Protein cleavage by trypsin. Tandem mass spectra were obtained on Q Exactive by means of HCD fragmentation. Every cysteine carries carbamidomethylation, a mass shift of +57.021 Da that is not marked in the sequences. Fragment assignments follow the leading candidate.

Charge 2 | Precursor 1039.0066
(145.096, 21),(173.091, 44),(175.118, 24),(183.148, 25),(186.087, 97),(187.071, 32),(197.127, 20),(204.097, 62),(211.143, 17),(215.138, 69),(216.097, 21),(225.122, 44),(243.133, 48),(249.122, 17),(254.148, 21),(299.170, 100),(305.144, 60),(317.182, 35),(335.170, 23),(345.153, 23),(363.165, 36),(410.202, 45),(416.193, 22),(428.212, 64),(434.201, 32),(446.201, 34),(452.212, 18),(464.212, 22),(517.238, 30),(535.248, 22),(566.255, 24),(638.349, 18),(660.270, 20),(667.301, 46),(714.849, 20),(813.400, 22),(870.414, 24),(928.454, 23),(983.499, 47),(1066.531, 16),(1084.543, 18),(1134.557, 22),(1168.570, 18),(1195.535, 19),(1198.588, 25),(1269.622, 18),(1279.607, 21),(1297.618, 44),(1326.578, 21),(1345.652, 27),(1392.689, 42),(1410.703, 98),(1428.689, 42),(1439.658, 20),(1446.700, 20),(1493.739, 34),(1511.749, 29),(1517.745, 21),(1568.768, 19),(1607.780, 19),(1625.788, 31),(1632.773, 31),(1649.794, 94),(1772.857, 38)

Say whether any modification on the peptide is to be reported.
No.

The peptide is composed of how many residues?
19 amino acid residues.

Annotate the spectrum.
mz,ion
145.096,internal TA-CO
173.091,internal TA
183.148,internal PI-CO
186.087,y2-H2O
187.071,y2-NH3
204.097,y2
211.143,internal PI
215.138,a2
216.097,internal TGG
225.122,b2-H2O
243.133,b2
249.122,internal FT
299.170,internal LGQ
305.144,y3
363.165,internal TGGF
410.202,b4-H2O
428.212,b4
434.201,y4-H2O
452.212,y4
566.255,y6
638.349,b6
667.301,y7
813.400,b15 2+
928.454,b17-H2O 2+
1134.557,b10
1195.535,y11
1269.622,a11
1279.607,b11-H2O
1297.618,b11
1326.578,y12
1392.689,b12-H2O
1410.703,b12
1439.658,y13
1493.739,b13-H2O
1511.749,b13
1568.768,b14
1607.780,b15-H2O
1625.788,b15
1632.773,y15-NH3
1649.794,y15
1772.857,b16

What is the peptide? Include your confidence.
ELGQPIIMHDYITGGFTAN [secure]

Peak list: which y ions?
y2, y3, y4, y6, y7, y11, y12, y13 and y15.

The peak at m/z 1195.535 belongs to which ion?
The ion at m/z 1195.535 is y11, corresponding to the last 11 residues (HDYITGGFTAN), charge 1+.

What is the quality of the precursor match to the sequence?
Calculation gives m/z 1039.0066, hence an error of 0.0 ppm.